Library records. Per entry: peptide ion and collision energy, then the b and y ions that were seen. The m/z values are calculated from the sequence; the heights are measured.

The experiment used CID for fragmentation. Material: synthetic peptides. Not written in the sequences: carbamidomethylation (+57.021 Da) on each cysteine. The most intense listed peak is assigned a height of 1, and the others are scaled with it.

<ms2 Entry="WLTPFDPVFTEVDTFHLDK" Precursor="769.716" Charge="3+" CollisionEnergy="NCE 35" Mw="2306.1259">
<mass>1809.8694 1662.8010 1547.7740 1547.7417 1450.7213 1351.6528 1333.6464 1204.6038 1204.5845 1103.5560 1103.5367 1081.0175 1061.0306 1023.5040 1004.4885 974.4942 966.9620 956.4876 953.9647 905.4384 875.4258 857.4192 831.9041 774.3907 760.3988 760.3665 676.3301 659.3511 645.3395 602.7958 552.2720 512.2827 498.2711 487.7507 438.2165 401.2183 380.7030 375.2238 330.1792 300.1707 262.1397</mass>
<rel_int>0.01 0.01 0.01 0.01 0.01 0.01 0.01 0.01 0.01 0.01 0.01 0.01 0.04 0.01 1.00 0.02 0.01 0.02 0.95 0.07 0.03 0.01 0.03 0.01 0.02 0.02 0.02 0.02 0.01 0.02 0.01 0.01 0.01 0.01 0.01 0.10 0.01 0.01 0.01 0.07 0.01</rel_int>
<annotation>"y15" "y14" "y13" "b13" "y12" "y11" "b11" "b10" "y10" "b9" "y9" "b18++" "y18++" "b17++" "y17++" "y8" "b16++" "b8" "y16++" "y15++" "y7" "b7" "y14++" "y13++" "y6" "b6" "y11++" "y5" "b5" "y10++" "y9++" "y4" "b4" "y8++" "y7++" "b3" "y6++" "y3" "y5++" "b2" "y2"</annotation>
</ms2>

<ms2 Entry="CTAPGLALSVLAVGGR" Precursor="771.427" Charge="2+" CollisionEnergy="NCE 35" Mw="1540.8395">
<mass>1367.7351 1310.7137 1280.7686 1253.6923 1209.7313 1154.6238 1112.6786 1083.5867 1055.6571 970.5026 942.5731 871.5359 871.4342 784.4022 758.4519 691.4117 671.4199 671.3181 640.8879 605.3693 600.2810 572.3515 528.3322 487.1969 459.2674 436.2716 430.1755 388.2303 333.1227 289.1619 262.0856 232.1404</mass>
<rel_int>0.03 0.02 0.11 0.11 1.00 0.07 0.05 0.13 0.04 0.05 0.36 0.33 0.33 0.07 0.23 0.02 0.19 0.19 0.38 0.51 0.12 0.16 0.01 0.02 0.24 0.01 0.01 0.10 0.18 0.15 0.05 0.01</rel_int>
<annotation>"b15" "b14" "y14" "b13" "y13" "b12" "y12" "b11" "y11" "b10" "y10" "y9" "b9" "b8" "y8" "y15++" "y7" "b7" "y14++" "y13++" "b6" "y6" "y11++" "b5" "y5" "y9++" "b4" "y4" "b3" "y3" "b2" "y2"</annotation>
</ms2>

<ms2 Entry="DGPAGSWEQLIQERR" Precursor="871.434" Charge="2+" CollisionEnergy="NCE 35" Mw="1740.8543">
<mass>1626.8347 1569.8132 1567.7500 1411.6488 1401.7234 1344.7019 1282.6062 1257.6698 1154.5476 1071.5906 1041.4636 942.5479 928.3795 813.9210 800.3210 785.4102 784.3786 736.8839 701.4053 701.3653 672.8546 671.2784 629.3386 588.3212 536.2989 485.1991 471.7776 460.2627 398.1670 341.1456 331.2201</mass>
<rel_int>0.01 0.01 0.01 0.01 0.01 0.01 0.01 0.01 0.01 0.01 0.01 0.02 0.01 1.00 0.01 0.01 0.01 0.01 0.01 0.01 0.01 0.01 0.01 0.01 0.01 0.01 0.01 0.01 0.01 0.01 0.02</rel_int>
<annotation>"y14" "y13" "b14" "b13" "y11" "y10" "b12" "y9" "b11" "y8" "b10" "y7" "b9" "y14++" "b8" "y13++" "b14++" "y12++" "y5" "y11++" "y10++" "b7" "y9++" "y4" "y8++" "b6" "y7++" "y3" "b5" "b4" "y2"</annotation>
</ms2>

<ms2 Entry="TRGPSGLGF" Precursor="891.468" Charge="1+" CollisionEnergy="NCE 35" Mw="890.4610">
<mass>790.4206 726.3893 669.3679 634.3195 577.2980 556.2838 499.2623 412.2303 393.2133 336.1918 315.1775 258.1561</mass>
<rel_int>0.12 0.89 0.18 1.00 0.16 0.07 0.16 0.28 0.02 0.02 0.17 0.06</rel_int>
<annotation>"y8" "b8" "b7" "y7" "y6" "b6" "b5" "b4" "y4" "y3" "b3" "b2"</annotation>
</ms2>

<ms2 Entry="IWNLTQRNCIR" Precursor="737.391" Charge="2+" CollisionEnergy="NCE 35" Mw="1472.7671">
<mass>1360.6903 1299.6626 1186.5786 1174.6110 1060.5680 1026.5480 947.4839 912.5050 846.4363 756.4039 718.3777 680.8488 650.3350 628.3453 593.7929 587.8091 562.2766 530.7877 527.2977 513.7776 474.2456 448.2337 414.2136 359.6925 300.1707 288.2030</mass>
<rel_int>0.01 1.00 0.38 0.08 0.05 0.27 0.10 0.56 0.10 0.10 0.33 0.54 0.20 0.17 0.21 0.36 0.78 0.29 0.24 0.09 0.07 0.22 0.62 0.05 0.56 0.13</rel_int>
<annotation>"y10" "b10" "b9" "y9" "y8" "b8" "y7" "b7" "y6" "b6" "y5" "y10++" "b10++" "b5" "b9++" "y9++" "y4" "y8++" "b4" "b8++" "y7++" "y3" "b3" "y5++" "b2" "y2"</annotation>
</ms2>

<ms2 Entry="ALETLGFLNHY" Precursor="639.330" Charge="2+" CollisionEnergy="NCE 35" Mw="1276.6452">
<mass>1206.6154 1096.5786 1093.5312 964.4887 959.5197 863.4410 845.4767 750.3569 732.3926 693.3355 603.8113 585.3243 548.7929 547.2693 546.2671 528.3028 482.7480 433.1830 432.2242 415.2187 375.6821 347.1714 319.1401 314.1711 185.1284 182.0812</mass>
<rel_int>0.01 0.03 0.11 0.16 0.02 0.13 0.08 1.00 0.11 0.20 0.01 0.08 0.16 0.16 0.24 0.29 0.03 0.14 0.01 0.08 0.01 0.01 0.03 0.04 0.02 0.01</rel_int>
<annotation>"y10" "b10" "y9" "y8" "b9" "y7" "b8" "y6" "b7" "y5" "y10++" "b6" "b10++" "y9++" "y4" "b5" "y8++" "y3" "y7++" "b4" "y6++" "y5++" "y2" "b3" "b2" "y1"</annotation>
</ms2>

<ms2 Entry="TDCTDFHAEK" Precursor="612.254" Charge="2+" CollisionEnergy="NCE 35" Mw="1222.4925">
<mass>1122.4520 1077.3942 1007.4251 948.3516 877.3145 847.3945 746.3468 740.2556 631.3198 593.1872 561.7297 539.2007 504.2162 484.2514 478.1602 474.6794 439.1609 424.2009 377.1125 373.6770 347.1925 316.1635 276.1554 217.0819</mass>
<rel_int>0.01 0.12 0.20 0.07 0.11 0.30 0.17 0.04 0.19 0.07 0.14 0.01 1.00 0.13 0.02 0.01 0.01 0.01 0.08 0.01 0.12 0.01 0.04 0.07</rel_int>
<annotation>"y9" "b9" "y8" "b8" "b7" "y7" "y6" "b6" "y5" "b5" "y9++" "b9++" "y8++" "y4" "b4" "b8++" "b7++" "y7++" "b3" "y6++" "y3" "y5++" "y2" "b2"</annotation>
</ms2>

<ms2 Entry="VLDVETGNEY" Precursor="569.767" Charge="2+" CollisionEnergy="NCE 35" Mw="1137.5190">
<mass>1039.4579 957.4524 926.3738 828.4098 811.3469 714.3668 712.2784 657.3454 583.2358 556.2977 482.1881 427.2551 425.1667 328.1867 311.1237 213.1598 182.0812</mass>
<rel_int>0.03 0.24 0.01 0.07 0.11 0.15 0.20 0.33 0.66 1.00 0.31 0.29 0.07 0.27 0.15 0.06 0.53</rel_int>
<annotation>"y9" "b9" "y8" "b8" "y7" "b7" "y6" "b6" "y5" "b5" "y4" "b4" "y3" "b3" "y2" "b2" "y1"</annotation>
</ms2>

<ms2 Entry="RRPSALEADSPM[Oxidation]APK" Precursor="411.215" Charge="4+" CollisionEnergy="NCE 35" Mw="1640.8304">
<mass>810.4581 761.3498 748.3698 743.3719 699.8433 681.4155 665.3214 664.3248 646.3229 573.2790 568.3314 559.2908 542.2807 499.2489 498.7647 497.2943 481.2184 466.8980 462.2381 443.2190 441.2512 405.7327 394.2072 381.1786 361.8562 341.2114 332.8456 323.6651 315.2027 313.2095 294.5032 284.6693 280.1490 270.8242 249.1508 244.1656 190.1153 166.4363 158.1050 157.1084 147.1128 137.4256 122.5864</mass>
<rel_int>0.01 0.02 0.01 0.13 0.02 0.01 0.03 0.02 0.22 0.03 0.03 0.99 0.49 0.68 0.99 0.03 0.04 0.13 0.44 0.14 0.82 1.00 0.21 0.16 0.74 0.35 0.29 0.45 0.48 0.03 0.07 0.05 0.62 0.04 0.02 0.27 0.01 0.01 0.01 0.05 0.10 0.01 0.01</rel_int>
<annotation>"b7" "y7" "b14++" "y14++" "b13++" "b6" "y13++" "b12++" "y6" "y11++" "b5" "y5" "b10++" "b14+++" "b9++" "b4" "y9++" "b13+++" "y4" "b12+++" "b8++" "b7++" "b11+++" "y7++" "b10+++" "b6++" "b9+++" "y6++" "y3" "b2" "b8+++" "b5++" "y5++" "b7+++" "b4++" "y2" "b5+++" "b4+++" "y3++" "b2++" "y1" "b3+++" "y2++"</annotation>
</ms2>

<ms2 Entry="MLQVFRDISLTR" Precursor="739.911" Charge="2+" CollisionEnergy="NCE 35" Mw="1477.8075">
<mass>1304.7031 1234.6902 1203.6554 1106.6317 1090.5714 1007.5632 1003.5394 890.4553 860.4948 775.4283 704.3937 674.3908 652.8552 619.3272 602.3314 589.3668 553.8195 504.2853 502.2733 476.2827 472.2588 430.7511 389.2507 388.2178 373.1904 276.1666 245.1318</mass>
<rel_int>0.18 0.04 0.09 0.04 0.29 0.08 0.18 1.00 0.08 0.16 0.52 0.06 0.11 0.06 0.03 0.84 0.09 0.14 0.06 0.20 0.06 0.01 0.01 0.03 0.12 0.07 0.14</rel_int>
<annotation>"b11" "y10" "b10" "y9" "b9" "y8" "b8" "b7" "y7" "b6" "y6" "y11++" "b11++" "b5" "b10++" "y5" "y9++" "y8++" "b8++" "y4" "b4" "y7++" "y3" "b6++" "b3" "y2" "b2"</annotation>
</ms2>

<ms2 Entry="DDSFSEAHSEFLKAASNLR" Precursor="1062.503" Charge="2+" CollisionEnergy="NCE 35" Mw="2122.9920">
<mass>1949.8876 1893.9453 1836.8035 1806.9133 1722.7606 1659.8448 1635.7285 1572.8129 1564.6914 1493.6543 1443.7703 1372.7332 1365.5593 1252.4753 1235.6743 1148.6422 1105.4069 1019.5997 1004.9898 976.3643 975.4474 918.9054 903.9603 889.3323 872.5312 830.4261 818.3679 786.9101 782.8494 759.4471 752.2733 747.3308 722.3888 686.8702 683.2833 681.2362 631.3522 626.7413 618.3408 574.8248 560.3151 553.2071 552.1936 510.3035 489.2780 488.6858 465.1616 402.2459 318.0932</mass>
<rel_int>0.03 0.01 0.01 0.01 0.01 0.05 0.07 0.04 0.03 0.16 0.25 0.57 0.25 0.19 1.00 0.34 0.16 0.46 0.86 0.15 0.04 0.01 0.06 0.26 0.34 0.12 0.01 0.05 0.01 0.47 0.06 0.02 0.16 0.11 0.01 0.02 0.58 0.01 0.03 0.01 0.27 0.01 0.01 0.01 0.15 0.01 0.01 0.03 0.01</rel_int>
<annotation>"b18" "y17" "b17" "y16" "b16" "y15" "b15" "y14" "b14" "b13" "y13" "y12" "b12" "b11" "y11" "y10" "b10" "y9" "y18++" "b9" "b18++" "b17++" "y16++" "b8" "y8" "y15++" "b15++" "y14++" "b14++" "y7" "b7" "b13++" "y13++" "y12++" "b12++" "b6" "y6" "b11++" "y11++" "y10++" "y5" "b10++" "b5" "y9++" "y4" "b9++" "b4" "y3" "b3"</annotation>
</ms2>

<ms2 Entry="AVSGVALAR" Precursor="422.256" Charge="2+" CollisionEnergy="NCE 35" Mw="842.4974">
<mass>772.4676 673.3992 669.3930 598.3559 586.3671 529.3456 485.2718 430.2773 414.2347 359.2401 337.2032 315.1663 293.6872 265.1765 258.1448 246.1561 175.1190 171.1128</mass>
<rel_int>0.01 1.00 0.02 0.07 0.12 0.06 0.08 0.39 0.14 0.12 0.13 0.04 0.01 0.01 0.06 0.10 0.02 0.26</rel_int>
<annotation>"y8" "y7" "b8" "b7" "y6" "y5" "b6" "y4" "b5" "y3" "y7++" "b4" "y6++" "y5++" "b3" "y2" "y1" "b2"</annotation>
</ms2>

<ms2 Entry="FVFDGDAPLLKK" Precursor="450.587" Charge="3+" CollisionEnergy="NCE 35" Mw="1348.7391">
<mass>1103.6095 1075.5459 962.4618 956.5411 849.3777 841.5142 784.4927 752.3250 681.2878 669.4658 602.3240 601.8426 598.4286 566.2609 552.3084 509.2395 501.3759 478.7742 421.2607 394.2125 388.2918 335.2365 299.7180 275.2078 251.1916 247.1441 147.1128</mass>
<rel_int>0.01 0.01 0.01 0.01 0.01 0.01 0.01 0.01 0.01 0.01 0.04 0.04 0.01 0.01 1.00 0.01 0.01 0.05 0.03 0.01 0.01 0.05 0.01 0.01 0.01 0.09 0.01</rel_int>
<annotation>"y10" "b10" "b9" "y9" "b8" "y8" "y7" "b7" "b6" "y6" "b11++" "y11++" "y5" "b5" "y10++" "b4" "y4" "y9++" "y8++" "b3" "y3" "y6++" "y5++" "y2" "y4++" "b2" "y1"</annotation>
</ms2>

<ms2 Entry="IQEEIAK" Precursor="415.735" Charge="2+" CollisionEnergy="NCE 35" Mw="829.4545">
<mass>717.3777 684.3563 613.3192 589.3192 500.2351 460.2766 371.1925 359.1925 331.2340 295.1632 242.1499 230.6419 218.1499 147.1128</mass>
<rel_int>0.33 0.02 0.02 1.00 0.02 0.06 0.03 0.09 0.04 0.01 0.31 0.01 0.04 0.02</rel_int>
<annotation>"y6" "b6" "b5" "y5" "b4" "y4" "b3" "y6++" "y3" "y5++" "b2" "y4++" "y2" "y1"</annotation>
</ms2>